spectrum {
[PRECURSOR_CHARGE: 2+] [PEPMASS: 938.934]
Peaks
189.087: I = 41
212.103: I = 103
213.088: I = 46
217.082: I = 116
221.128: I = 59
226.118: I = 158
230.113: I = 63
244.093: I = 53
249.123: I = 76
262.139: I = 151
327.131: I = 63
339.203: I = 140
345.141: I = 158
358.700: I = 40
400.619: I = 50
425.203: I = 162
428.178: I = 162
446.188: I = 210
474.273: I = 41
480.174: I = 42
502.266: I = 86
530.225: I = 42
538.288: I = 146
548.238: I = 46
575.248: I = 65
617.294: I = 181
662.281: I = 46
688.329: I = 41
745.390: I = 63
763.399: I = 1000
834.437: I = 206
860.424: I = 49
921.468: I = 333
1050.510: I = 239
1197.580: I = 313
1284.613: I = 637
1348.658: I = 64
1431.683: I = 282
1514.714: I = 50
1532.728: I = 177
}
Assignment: TDQTFSFESAPQLYDK
Chance of being right: 99%
Molecular formula: C84H121N19O30
Bond coverage: 12 of 15
Source protein: Cell morphogenesis protein PAG1 (TAO3, P40468)
Neutral mass: 1875.853 Da
Peaks accounted for: 189.087 is a2, 212.103 is QT-H2O internal, 217.082 is b2, 221.128 is TF-CO internal, 226.118 is PQ internal, 230.113 is QT internal, 244.093 is DQ internal, 249.123 is TF internal, 262.139 is y2, 327.131 is b3-H2O, 339.203 is PQL internal, 345.141 is b3, 425.203 is y3, 428.178 is b4-H2O, 446.188 is b4, 502.266 is PQLY internal, 538.288 is y4, 575.248 is b5-H2O, 617.294 is PQLYD internal, 662.281 is b6-H2O, 745.390 is y6-H2O, 763.399 is y6, 834.437 is y7, 921.468 is y8, 1050.510 is y9, 1197.580 is y10, 1284.613 is y11, 1431.683 is y12, 1514.714 is y13-H2O, 1532.728 is y13

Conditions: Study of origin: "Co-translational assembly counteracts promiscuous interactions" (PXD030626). organism=Saccharomyces cerevisiae. Sample details: material: affinity pull-down eluate. Protein cleavage by trypsin. The experiment used Orbitrap Fusion Lumos as its mass spectrometer. The peak lists were processed by MaxQuant, which moves fragments of known charge to their 1+ m/z.